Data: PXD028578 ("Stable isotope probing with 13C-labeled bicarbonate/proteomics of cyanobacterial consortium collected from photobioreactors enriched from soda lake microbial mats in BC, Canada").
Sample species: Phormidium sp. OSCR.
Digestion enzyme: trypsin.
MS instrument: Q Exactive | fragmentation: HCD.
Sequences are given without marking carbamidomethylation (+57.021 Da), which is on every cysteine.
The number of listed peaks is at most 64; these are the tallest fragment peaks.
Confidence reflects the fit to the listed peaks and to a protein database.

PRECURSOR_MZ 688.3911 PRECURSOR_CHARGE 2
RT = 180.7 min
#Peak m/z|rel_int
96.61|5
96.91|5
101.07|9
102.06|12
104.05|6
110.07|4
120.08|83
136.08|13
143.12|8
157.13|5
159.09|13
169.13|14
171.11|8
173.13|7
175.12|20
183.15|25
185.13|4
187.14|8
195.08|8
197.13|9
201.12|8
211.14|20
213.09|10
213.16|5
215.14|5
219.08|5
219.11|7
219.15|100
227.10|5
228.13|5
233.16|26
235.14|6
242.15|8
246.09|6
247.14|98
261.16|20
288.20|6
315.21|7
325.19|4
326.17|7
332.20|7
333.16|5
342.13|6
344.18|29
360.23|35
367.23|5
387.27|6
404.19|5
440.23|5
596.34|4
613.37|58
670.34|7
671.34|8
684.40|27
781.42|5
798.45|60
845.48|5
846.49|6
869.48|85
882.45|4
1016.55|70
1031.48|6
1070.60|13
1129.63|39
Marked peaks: 175.12 -> y1 +R | 288.20 -> y2 +L | 387.27 -> y3 +V | 613.37 -> y5 +PE | 684.40 -> y6 +A | 798.45 -> y7 +N | 869.48 -> y8 +A | 1016.55 -> y9 +F | 1129.63 -> y10 +L | 247.14 -> b2 +FV | 360.23 -> b3 +L | 596.34 -> y5-NH3 | 781.42 -> y7-NH3 | 219.15 -> a2 | 213.16 -> int. VL | 219.11 -> int. FA | 227.10 -> int. PE | 233.16 -> int. LF-CO | 261.16 -> int. LF | 326.17 -> int. PEV | 332.20 -> int. LFA | 333.16 -> int. FAN | 404.19 -> int. FANA | 102.06 -> immonium E | 120.08 -> immonium F
Sequence: FVLFANAPEVLR
Match probability: 0.99
Mods: none
Elemental formula: C66H102N16O16
Theoretical neutral mass: 1374.7660 Da
Matched intensity: 71%
Bond coverage: 9 of 11
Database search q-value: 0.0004
Neutral mass: 1374.768 Da
Order not fixed by the main ion series: F1-V2, P8-E9